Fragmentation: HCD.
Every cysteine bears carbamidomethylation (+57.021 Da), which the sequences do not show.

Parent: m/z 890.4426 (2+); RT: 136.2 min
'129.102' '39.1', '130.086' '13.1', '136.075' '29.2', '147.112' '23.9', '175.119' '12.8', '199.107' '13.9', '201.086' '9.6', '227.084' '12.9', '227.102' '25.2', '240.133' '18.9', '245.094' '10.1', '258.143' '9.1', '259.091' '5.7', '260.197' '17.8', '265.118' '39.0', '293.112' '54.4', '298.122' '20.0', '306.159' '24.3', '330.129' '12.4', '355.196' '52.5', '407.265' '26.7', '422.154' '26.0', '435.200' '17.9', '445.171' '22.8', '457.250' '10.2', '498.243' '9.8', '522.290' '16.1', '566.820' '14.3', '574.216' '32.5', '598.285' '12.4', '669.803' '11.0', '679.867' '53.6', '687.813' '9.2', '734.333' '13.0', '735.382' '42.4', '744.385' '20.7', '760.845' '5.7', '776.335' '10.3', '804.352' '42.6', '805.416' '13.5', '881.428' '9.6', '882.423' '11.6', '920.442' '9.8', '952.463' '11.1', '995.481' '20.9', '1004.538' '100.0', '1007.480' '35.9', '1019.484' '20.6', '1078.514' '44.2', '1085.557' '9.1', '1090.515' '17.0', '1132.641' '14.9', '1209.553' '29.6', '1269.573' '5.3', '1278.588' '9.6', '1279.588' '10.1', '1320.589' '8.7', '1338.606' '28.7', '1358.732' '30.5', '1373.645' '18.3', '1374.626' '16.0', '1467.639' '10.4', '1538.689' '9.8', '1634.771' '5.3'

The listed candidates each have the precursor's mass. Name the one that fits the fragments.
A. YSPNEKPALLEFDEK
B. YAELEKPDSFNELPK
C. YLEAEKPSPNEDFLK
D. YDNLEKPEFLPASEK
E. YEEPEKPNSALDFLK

E.

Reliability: almost certain, 99%
Annotation:
y1	147.112
y2	260.197
y3	407.265
y4	522.290
y9	1004.538
y10	1132.641
y10^2+	566.820
y12	1358.732
y12^2+	679.867
y13^2+	744.385
b2	293.112
b3	422.154
b6	776.335
b13^2+	760.845
y1-H2O	129.102
y1-NH3	130.086
y13-H2O^2+	735.382
a2	265.118
prec-H2O^2+	881.428
int EP-CO	199.107
int EP	227.102
int EK-H2O	240.133
int EK	258.143
int EE	259.091
int PEK	355.196
int PNSALD	598.285
Y immonium	136.075